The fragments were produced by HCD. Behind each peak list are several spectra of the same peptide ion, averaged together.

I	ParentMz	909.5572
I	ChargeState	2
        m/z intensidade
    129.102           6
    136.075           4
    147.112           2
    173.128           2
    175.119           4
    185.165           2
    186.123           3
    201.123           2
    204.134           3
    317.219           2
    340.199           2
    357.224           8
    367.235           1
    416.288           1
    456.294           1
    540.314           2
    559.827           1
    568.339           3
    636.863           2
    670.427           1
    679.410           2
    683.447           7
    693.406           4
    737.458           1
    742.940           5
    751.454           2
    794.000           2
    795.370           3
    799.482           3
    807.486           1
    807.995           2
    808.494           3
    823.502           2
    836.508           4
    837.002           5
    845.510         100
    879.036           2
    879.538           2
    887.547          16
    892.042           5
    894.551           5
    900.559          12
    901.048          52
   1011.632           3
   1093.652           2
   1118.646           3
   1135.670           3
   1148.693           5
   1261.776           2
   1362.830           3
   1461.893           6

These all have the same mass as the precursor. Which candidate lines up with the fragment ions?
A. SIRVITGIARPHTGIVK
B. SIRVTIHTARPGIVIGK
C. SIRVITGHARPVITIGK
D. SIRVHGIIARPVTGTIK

Option B: SIRVTIHTARPGIVIGK. Count of matched b and y ions: 11 for A, 20 for B, 13 for C and 7 for D.

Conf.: 99%
Fragment annotation:
precursor-NH3²⁺	901.05
precursor-H2O²⁺	900.56
b3	357.22
y7	683.45
y14	1461.89
y1-H2O	129.10
b16²⁺+i	837.00
b14-NH3²⁺	742.94
y11	1148.69
b16²⁺	836.51
b13-NH3²⁺	693.41
y13	1362.83
b10-NH3	1118.65
b10	1135.67
y2	204.13
y2-H2O	186.12
b15-NH3²⁺	799.48
y10	1011.63
b10²⁺	568.34
b15²⁺+i	808.49
b15²⁺	808.00
y3	317.22
b12-NH3²⁺	636.86
y1	147.11
a2	173.13
b14²⁺	751.45
b3-NH3	340.20
y12	1261.78
b5-NH3	540.31
b2	201.12
b6	670.43
b10-NH3²⁺	559.83
b7	807.49
y4	416.29
b4	456.29
int. PGIV	367.24